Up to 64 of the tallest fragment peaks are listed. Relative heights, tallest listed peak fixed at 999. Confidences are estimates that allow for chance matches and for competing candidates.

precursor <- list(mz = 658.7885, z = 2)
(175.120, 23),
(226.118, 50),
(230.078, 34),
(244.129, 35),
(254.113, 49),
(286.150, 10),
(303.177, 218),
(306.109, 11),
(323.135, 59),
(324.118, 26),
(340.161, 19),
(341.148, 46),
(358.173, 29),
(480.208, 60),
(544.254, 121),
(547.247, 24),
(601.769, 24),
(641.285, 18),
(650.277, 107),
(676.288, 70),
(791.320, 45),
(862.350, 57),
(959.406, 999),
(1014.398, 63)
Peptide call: NDKPADEEDQR (99%)
Calculated monoisotopic mass: 1315.5640 Da
Error: -1.2 ppm
Matched intensity: 91%
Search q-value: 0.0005
Marked peaks:
(175.120, 23) y1,
(226.118, 50) ?,
(230.078, 34) b2,
(244.129, 35) internal-DK,
(254.113, 49) ?,
(286.150, 10) y2-NH3,
(303.177, 218) y2,
(306.109, 11) ?,
(323.135, 59) ?,
(324.118, 26) ?,
(340.161, 19) b3-H2O,
(341.148, 46) b3-NH3,
(358.173, 29) b3,
(480.208, 60) y8²⁺,
(544.254, 121) y9²⁺,
(547.247, 24) y4,
(601.769, 24) y10²⁺,
(641.285, 18) b6,
(650.277, 107) p-NH3²⁺,
(676.288, 70) y5,
(791.320, 45) y6,
(862.350, 57) y7,
(959.406, 999) y8,
(1014.398, 63) b9

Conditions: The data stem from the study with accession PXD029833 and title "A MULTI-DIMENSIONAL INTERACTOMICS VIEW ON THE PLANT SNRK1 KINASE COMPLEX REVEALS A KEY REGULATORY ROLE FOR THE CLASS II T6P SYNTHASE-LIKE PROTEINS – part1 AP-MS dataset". Biological source: Arabidopsis thaliana. Cleavage enzyme: trypsin.